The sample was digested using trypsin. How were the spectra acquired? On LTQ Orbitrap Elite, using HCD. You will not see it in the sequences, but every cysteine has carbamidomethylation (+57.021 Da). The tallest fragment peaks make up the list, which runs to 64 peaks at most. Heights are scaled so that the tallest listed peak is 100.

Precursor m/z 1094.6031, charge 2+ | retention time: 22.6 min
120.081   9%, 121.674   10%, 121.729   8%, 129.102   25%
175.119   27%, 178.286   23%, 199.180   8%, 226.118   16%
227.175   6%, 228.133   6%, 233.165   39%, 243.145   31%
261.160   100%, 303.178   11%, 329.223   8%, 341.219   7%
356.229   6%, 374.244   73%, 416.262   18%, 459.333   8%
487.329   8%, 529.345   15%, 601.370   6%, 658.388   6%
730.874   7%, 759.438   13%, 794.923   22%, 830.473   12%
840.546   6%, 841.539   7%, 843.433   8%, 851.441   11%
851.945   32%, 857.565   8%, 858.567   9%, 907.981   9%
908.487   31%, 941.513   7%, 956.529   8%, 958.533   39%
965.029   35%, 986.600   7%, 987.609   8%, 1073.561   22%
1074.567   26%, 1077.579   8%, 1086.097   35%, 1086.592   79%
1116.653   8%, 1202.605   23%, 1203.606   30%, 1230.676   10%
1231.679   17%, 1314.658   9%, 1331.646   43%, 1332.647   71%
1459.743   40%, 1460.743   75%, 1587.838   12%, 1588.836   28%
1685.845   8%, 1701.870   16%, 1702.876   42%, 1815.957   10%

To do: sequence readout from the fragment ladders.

Precursor m/z 1094.6031, charge 2+, neutral mass 2187.192 Da.

Stepping through the y ions from the C-terminus, beginning from water plus a proton (19.018):
y1 175.119: +156.101 = R
y2 303.178: +128.059 = Q
y3 416.262: +113.084 = L/I
y4 529.345: +113.083 = L/I
y5 658.388: +129.043 = E
y6 759.438: +101.050 = T
y7 830.473: +71.035 = A
y8 958.533: +128.060 = Q
y9 1073.561: +115.028 = D
y10 1202.605: +129.044 = E
y11 1331.646: +129.041 = E
y12 1459.743: +128.097 = K
y13 1587.838: +128.095 = K
y14 1701.870: +114.032 = N
From: last y ion; to: whole peptide (MH+); difference: 486.33 = a gap that this step does not resolve

b ions: N-terminus first, starting mass one proton (1.007):
b2 261.160: +260.153 = possibly F + L/I
b3 374.244: +113.084 = L/I
b4 487.329: +113.085 = L/I
b5 601.370: +114.041 = N
b7 857.565: +256.195 = a gap consistent with K + K
b8 986.600: +129.035 = E
b10 1230.676: +244.076 = possibly D + E, or M(+15.99) + P

These singly charged ions give only part of the sequence: {260.153}LLNKKEEDQATELLQR. Read L as L or I.

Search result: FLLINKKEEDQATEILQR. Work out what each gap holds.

- FL: calculated 260.152, observed 260.153
Total: 2187.190 Da calculated, 2187.192 Da from the precursor.

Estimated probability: 99%
Marked peaks: 120.081 is immonium F; 175.119 is y1; 199.180 is internal LL-CO; 227.175 is internal LL; 228.133 is internal IN; 233.165 is a2; 243.145 is internal NK; 261.160 is b2; 303.178 is y2; 341.219 is internal LIN; 356.229 is b3-H2O; 374.244 is b3; 416.262 is y3; 459.333 is a4; 487.329 is b4; 529.345 is y4; 601.370 is b5; 658.388 is y5; 759.438 is y6; 830.473 is y7; 851.441 is y14++; 857.565 is b7; 858.567 is b7 13C; 907.981 is y15++; 941.513 is y8-NH3; 958.533 is y8; 986.600 is b8; 987.609 is b8 13C; 1073.561 is y9; 1074.567 is y9 13C; 1086.097 is precursor-NH3++; 1086.592 is precursor-NH3++ 13C; 1202.605 is y10; 1203.606 is y10 13C; 1230.676 is b10; 1331.646 is y11; 1459.743 is y12; 1587.838 is y13; 1701.870 is y14